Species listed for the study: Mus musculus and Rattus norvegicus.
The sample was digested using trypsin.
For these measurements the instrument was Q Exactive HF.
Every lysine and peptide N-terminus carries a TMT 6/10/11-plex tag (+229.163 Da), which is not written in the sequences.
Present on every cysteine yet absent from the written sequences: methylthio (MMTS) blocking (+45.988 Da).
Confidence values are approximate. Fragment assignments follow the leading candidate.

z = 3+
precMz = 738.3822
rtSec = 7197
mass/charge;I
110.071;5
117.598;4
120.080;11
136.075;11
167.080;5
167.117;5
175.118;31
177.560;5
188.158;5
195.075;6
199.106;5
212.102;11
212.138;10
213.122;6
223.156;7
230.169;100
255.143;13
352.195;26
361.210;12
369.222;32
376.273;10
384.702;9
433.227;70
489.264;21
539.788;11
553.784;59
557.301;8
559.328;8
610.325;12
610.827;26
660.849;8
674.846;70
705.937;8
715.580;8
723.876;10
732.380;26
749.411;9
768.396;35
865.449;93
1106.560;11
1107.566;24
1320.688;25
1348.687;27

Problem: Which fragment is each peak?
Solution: y1 175.118, y3 369.222, y5 557.301, y7 768.396, y7^2 384.702, y8 865.449, y8^2 433.227, y10 1107.566, b4 749.411, b6^2 489.264, b7 1106.560, b7^2 553.784, b8^2 610.325, b9 1348.687, b9^2 674.846, y2-NH3 255.143, y3-NH3 352.195, a9 1320.688, precursor-H2O^3 732.380, internal-TP 199.106, internal-PN 212.102, Imm-F 120.080, tag ion 230.169

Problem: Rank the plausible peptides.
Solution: RSFEVEEIEPPNSTPPR 0.99

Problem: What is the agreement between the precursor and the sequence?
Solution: The calculated m/z is 738.3848, so the error is -3.6 ppm.

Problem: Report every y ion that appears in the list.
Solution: y1, y3, y5, y7, y8 and y10.

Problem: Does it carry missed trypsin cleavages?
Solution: 1, after R1.

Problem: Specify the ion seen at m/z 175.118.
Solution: Assignment for m/z 175.118: y1, i.e. the last residue (R), charge 1+.